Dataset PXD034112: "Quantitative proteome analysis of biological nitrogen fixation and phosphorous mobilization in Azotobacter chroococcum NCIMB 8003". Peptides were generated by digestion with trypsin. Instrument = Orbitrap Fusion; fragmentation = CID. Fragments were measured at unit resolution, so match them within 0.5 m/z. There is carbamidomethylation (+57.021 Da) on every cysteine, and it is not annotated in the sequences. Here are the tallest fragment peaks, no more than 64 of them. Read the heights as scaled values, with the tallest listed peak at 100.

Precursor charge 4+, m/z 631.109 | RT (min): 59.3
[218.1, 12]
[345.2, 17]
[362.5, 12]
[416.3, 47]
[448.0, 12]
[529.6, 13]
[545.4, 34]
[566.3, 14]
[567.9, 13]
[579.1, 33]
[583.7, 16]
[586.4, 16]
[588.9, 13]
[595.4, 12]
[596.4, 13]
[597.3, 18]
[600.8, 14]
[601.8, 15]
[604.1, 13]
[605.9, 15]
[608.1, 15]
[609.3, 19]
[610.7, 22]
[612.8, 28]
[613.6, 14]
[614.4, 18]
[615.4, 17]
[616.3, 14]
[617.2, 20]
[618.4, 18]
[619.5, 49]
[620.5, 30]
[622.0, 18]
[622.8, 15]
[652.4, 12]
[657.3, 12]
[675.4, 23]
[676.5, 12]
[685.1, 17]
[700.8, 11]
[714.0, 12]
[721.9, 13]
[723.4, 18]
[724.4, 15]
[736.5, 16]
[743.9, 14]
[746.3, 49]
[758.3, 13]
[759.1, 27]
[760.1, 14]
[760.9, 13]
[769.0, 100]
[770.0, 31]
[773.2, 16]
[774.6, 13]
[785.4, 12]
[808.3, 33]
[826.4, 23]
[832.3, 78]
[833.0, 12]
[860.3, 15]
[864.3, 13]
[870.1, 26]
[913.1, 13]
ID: no reliable match
Precursor neutral mass: 2520.407 Da